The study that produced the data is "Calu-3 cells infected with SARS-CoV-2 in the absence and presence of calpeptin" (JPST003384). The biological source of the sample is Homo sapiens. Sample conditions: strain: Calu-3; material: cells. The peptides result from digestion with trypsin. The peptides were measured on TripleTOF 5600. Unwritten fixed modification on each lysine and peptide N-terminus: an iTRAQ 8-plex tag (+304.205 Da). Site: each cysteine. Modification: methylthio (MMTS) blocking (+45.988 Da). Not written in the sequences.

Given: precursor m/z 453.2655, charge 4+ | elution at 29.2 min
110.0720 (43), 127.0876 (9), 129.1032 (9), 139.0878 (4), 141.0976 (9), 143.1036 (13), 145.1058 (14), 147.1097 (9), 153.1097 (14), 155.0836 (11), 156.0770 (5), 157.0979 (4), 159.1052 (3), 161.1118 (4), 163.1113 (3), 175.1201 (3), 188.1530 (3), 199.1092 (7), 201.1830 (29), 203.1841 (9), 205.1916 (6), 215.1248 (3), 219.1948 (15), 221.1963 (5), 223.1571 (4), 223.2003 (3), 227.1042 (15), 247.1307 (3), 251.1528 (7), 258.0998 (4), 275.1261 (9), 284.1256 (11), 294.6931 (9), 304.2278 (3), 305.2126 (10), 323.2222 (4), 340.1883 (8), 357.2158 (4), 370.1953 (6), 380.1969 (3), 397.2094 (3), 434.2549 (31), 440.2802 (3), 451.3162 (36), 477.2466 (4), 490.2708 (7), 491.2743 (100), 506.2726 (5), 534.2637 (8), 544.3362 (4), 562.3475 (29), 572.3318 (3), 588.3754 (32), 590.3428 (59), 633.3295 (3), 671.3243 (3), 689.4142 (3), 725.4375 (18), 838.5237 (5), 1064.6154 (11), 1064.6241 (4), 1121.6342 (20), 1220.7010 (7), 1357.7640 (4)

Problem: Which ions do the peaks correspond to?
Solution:
* 491.2743 = b2
* 590.3428 = b3
* 110.0720 = immonium H
* 451.3162 = y1
* 588.3754 = y2
* 434.2549 = b1
* 562.3475 = a3
* 1121.6342 = y7
* 725.4375 = y3
* 227.1042 = internal PE
* 284.1256 = internal GPE
* 1064.6154 = y6
* 305.2126 = tag ion
* 275.1261 = internal HH
* 129.1032 = internal GV-CO
* 294.6931 = y2²⁺
* 340.1883 = internal PEL
* 1220.7010 = y8
* 199.1092 = internal PE-CO
* 838.5237 = y4
* 157.0979 = internal GV
* 477.2466 = internal PELH
* 247.1307 = internal HH-CO
* 689.4142 = b4
* 572.3318 = b3-H2O
* 397.2094 = internal GPEL

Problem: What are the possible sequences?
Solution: EGVVGPELHHK (99%)

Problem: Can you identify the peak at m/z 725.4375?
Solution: The annotation at m/z 725.4375 is y3, which stands for the last 3 residues (HHK), charge 1+.

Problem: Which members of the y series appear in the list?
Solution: y1, y2, y3, y4, y6, y7 and y8.

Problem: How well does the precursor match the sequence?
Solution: Calculation gives m/z 453.2662, hence an error of -1.6 ppm.

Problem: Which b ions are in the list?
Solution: b1, b2, b3 and b4.